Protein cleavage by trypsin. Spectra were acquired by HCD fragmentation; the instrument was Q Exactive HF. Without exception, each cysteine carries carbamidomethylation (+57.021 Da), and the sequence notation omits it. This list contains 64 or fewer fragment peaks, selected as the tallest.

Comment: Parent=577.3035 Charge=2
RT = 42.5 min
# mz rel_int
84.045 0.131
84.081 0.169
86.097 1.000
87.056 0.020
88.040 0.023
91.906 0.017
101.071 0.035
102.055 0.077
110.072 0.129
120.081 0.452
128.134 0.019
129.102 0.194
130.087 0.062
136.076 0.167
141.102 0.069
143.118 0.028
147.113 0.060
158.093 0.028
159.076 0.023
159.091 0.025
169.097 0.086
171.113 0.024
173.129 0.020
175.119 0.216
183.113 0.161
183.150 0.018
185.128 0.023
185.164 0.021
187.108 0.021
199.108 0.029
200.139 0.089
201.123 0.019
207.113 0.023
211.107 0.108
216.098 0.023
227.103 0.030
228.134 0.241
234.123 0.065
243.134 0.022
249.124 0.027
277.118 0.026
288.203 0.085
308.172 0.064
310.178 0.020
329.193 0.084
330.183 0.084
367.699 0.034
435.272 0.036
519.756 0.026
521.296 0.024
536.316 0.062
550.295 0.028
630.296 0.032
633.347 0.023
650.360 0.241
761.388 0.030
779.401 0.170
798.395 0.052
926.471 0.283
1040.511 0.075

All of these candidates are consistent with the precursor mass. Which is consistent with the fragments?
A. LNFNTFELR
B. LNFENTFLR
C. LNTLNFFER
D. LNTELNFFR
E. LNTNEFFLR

Final answer: B, LNFENTFLR. Matched ions (b and y): 6 for A, 9 for B, 4 for C, 4 for D and 6 for E.

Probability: 0.99
Annotation: E-H2O immonium = 84.045; L/I immonium = 86.097; N immonium = 87.056; E immonium = 102.055; F immonium = 120.081; y1-NH3 = 158.093; y1 = 175.119; a2 = 200.139; b2-NH3 = 211.107; internal-NT = 216.098; b2 = 228.134; internal-TF = 249.124; internal-FE = 277.118; y2 = 288.203; y3 = 435.272; y4 = 536.316; y5 = 650.360; y6-H2O = 761.388; y6 = 779.401; y7 = 926.471; y8 = 1040.511